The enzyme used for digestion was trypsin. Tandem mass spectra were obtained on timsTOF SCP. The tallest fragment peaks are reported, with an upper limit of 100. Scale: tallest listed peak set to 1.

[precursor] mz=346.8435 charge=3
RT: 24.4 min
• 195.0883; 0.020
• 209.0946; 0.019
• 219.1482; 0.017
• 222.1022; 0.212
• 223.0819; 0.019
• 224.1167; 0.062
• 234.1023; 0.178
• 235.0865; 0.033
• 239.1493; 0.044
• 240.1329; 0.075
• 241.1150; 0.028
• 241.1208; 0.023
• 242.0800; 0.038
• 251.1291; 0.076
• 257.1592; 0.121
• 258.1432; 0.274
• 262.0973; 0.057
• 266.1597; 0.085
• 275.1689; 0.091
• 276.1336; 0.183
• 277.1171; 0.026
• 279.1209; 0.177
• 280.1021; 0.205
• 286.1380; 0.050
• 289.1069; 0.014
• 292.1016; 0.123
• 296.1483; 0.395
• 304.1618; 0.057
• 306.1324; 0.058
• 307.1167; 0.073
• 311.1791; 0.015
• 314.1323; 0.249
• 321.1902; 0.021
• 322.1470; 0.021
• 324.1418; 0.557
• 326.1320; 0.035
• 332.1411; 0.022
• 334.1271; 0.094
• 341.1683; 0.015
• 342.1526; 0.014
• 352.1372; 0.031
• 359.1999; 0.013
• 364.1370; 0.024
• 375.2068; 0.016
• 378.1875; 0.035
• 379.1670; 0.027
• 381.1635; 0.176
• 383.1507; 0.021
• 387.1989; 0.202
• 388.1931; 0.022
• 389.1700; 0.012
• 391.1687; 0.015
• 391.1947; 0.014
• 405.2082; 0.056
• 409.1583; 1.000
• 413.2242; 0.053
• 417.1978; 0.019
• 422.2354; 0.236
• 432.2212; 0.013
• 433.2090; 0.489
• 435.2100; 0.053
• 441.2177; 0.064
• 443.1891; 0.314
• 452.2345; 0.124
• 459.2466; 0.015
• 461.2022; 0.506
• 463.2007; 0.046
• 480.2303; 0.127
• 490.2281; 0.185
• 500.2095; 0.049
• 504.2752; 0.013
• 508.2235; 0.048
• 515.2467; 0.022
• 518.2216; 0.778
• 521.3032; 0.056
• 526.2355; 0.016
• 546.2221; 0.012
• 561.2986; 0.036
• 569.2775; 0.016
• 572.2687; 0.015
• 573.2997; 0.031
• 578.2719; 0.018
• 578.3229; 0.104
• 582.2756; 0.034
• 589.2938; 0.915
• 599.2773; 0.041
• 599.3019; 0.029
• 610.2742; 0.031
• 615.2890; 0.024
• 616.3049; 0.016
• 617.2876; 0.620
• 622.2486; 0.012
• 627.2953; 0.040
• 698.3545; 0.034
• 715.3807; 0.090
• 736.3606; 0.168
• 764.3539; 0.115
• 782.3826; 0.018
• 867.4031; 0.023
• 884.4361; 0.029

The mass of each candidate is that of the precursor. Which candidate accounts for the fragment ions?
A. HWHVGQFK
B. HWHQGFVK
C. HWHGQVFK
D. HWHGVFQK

Choice D, HWHGVFQK. Tally of matched b and y ions: 7 for A, 4 for B, 6 for C and 10 for D.

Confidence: very high
Fragment ions:
589.2938,a_5+
518.2216,b_4+
617.2876,b_5+
324.1418,b_2+
461.2022,b_3+
433.2090,a_3+
296.1483,a_2+
443.1891,b_3-H2O+
258.1432,y_2-NH3+
422.2354,y_3+
490.2281,a_4+
276.1336,int FQ
381.1635,int WHG
736.3606,a_6+
480.2303,int WHGV
257.1592,y_2-H2O+
764.3539,b_6+
578.3229,y_5+
275.1689,y_2+
715.3807,y_6+
441.2177,int HGVF
306.1324,b_2-H2O+
304.1618,int GVF
405.2082,y_3-NH3+
521.3032,y_4+
500.2095,b_4-H2O+
599.2773,b_5-H2O+
561.2986,y_5-NH3+
698.3545,y_6-NH3+
884.4361,y_7-NH3+
341.1683,precursor-NH3+++
504.2752,y_4-NH3+
432.2212,int GVFQ